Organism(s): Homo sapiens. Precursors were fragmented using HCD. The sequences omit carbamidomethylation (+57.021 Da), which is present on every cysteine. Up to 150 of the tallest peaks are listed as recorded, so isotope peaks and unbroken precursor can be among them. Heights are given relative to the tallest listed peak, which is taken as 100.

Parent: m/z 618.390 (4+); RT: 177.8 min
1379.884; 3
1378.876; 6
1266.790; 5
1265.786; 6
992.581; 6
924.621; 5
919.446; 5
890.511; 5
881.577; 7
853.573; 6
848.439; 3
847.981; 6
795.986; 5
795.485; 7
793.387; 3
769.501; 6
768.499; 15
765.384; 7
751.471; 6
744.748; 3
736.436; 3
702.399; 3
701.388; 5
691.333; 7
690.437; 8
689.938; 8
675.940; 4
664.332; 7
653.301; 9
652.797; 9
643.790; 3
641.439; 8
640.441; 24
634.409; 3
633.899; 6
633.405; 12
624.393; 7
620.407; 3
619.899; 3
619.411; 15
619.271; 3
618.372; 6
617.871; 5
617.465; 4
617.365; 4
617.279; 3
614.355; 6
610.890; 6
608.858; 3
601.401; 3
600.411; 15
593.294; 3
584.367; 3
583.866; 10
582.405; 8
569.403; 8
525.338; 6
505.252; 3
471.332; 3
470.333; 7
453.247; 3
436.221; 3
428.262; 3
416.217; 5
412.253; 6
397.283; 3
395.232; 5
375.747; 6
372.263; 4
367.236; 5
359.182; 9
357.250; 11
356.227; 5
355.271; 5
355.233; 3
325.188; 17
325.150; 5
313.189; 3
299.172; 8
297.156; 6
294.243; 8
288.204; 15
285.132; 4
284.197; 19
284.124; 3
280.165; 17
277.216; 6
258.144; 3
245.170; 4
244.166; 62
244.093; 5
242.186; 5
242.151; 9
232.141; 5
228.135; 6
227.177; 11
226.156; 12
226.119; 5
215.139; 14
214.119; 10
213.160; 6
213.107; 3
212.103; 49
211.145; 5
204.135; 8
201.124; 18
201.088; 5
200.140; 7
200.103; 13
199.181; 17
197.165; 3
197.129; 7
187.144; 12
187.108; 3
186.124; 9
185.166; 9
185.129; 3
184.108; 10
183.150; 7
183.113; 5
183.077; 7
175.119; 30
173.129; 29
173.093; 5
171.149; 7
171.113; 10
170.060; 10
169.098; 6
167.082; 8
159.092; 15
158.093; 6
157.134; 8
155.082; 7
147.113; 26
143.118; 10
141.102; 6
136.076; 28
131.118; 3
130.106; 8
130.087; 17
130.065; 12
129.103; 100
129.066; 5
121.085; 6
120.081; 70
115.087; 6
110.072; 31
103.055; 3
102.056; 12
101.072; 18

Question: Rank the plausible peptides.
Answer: KLLGKVTIAQGGVLPNIQAVLLPK
Conf.: 0.99

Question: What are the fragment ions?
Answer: y1-H2O 129.103, y2 244.166, y1 147.113, y6 640.441, LLG internal 284.197, Imm-Q 101.072, y1-NH3 130.087, LPN internal 325.188, y7 768.499, y2-H2O 226.156, b13 2+ 633.405, y3 357.250, GGV internal 214.119, b12 2+ 583.866, y5 569.403, y6 M+1 641.439, y1-H2O M+1 130.106, b14 2+ 689.938, b14 2+ M+1 690.437, QAV internal 299.172, b13-H2O 2+ 624.393, b16 2+ 795.485, y4 470.333, y8 881.577, y7-NH3 751.471, IQAV internal 412.253, b14 1378.876, y7 M+1 769.501, b13 1265.786, b3 355.271, b2 242.186, b9 924.621, GVLP internal 367.236, b16 2+ M+1 795.986, b13 M+1 1266.790, y2 M+1 245.170, IAQ internal 313.189, b12 2+ M+1 584.367, b14 M+1 1379.884, AVLL internal 397.283, y4 M+1 471.332, PNIQ internal 453.247

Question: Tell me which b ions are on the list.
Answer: b2, b3, b9, b12, b13, b14 and b16.